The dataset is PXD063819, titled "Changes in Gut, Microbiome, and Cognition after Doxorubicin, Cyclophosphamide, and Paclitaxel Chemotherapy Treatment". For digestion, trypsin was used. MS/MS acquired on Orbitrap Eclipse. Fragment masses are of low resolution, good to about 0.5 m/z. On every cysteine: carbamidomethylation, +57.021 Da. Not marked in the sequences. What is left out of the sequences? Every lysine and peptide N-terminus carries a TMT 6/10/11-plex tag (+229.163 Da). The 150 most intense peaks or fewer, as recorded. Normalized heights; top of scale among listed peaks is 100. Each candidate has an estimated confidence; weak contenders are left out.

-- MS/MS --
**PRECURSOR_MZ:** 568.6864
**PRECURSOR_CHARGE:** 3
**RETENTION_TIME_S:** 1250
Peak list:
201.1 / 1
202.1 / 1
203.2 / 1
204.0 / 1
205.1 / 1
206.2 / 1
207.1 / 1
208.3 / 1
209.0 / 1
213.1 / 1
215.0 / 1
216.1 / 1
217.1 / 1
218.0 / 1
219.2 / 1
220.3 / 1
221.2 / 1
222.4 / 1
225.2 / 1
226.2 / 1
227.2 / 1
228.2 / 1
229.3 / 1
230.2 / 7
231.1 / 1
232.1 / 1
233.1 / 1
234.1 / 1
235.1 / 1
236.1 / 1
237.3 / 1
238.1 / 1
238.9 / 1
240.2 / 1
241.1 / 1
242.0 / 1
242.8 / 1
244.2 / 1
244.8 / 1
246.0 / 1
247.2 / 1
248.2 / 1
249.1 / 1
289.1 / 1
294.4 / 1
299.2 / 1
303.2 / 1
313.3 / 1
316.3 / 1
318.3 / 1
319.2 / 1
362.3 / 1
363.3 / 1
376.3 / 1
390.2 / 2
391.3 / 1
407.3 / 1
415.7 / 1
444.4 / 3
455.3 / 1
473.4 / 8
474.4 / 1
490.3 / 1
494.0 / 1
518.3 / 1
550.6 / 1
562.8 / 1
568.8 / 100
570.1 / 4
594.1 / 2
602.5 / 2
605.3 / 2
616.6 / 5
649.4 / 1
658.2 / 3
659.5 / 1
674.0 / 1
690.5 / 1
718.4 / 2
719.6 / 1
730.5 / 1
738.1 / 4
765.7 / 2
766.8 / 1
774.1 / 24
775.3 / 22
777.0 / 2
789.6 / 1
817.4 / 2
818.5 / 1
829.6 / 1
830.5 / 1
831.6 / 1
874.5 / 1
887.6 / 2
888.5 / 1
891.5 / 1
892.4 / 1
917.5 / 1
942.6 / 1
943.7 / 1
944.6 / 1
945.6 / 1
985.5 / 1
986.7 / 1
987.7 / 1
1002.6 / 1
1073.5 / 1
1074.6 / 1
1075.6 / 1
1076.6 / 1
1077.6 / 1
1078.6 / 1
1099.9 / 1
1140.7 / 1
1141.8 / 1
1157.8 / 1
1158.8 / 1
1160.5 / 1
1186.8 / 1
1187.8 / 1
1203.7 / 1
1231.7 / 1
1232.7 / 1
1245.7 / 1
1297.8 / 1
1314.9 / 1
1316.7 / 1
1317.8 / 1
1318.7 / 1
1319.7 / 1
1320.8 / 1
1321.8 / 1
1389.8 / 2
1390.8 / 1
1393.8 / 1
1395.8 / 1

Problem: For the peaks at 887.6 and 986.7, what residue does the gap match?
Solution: They sit 99.1 apart, and that matches valine (V) (residue mass 99.1).

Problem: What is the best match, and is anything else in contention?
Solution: CQSLVGKPK (99%)

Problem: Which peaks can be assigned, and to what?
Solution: y2+ at 473.4, b7++ at 616.6, y4++ at 444.4, y8++ at 658.2, b4+ at 718.4, y7++ at 594.1, y4+ at 887.6, b1+ at 390.2, b5+ at 817.4, b3+ at 605.3, y5++ at 494.0, a1+ at 362.3, b2+ at 518.3, y2+ iso1 at 474.4, y5+ at 986.7, y1+ at 376.3, y6++ at 550.6, b4+ iso1 at 719.6, precursor-H2O+++ at 562.8, b6+ at 874.5, y4+ iso1 at 888.5, b5+ iso1 at 818.5, y5+ iso1 at 987.7, b1+ iso1 at 391.3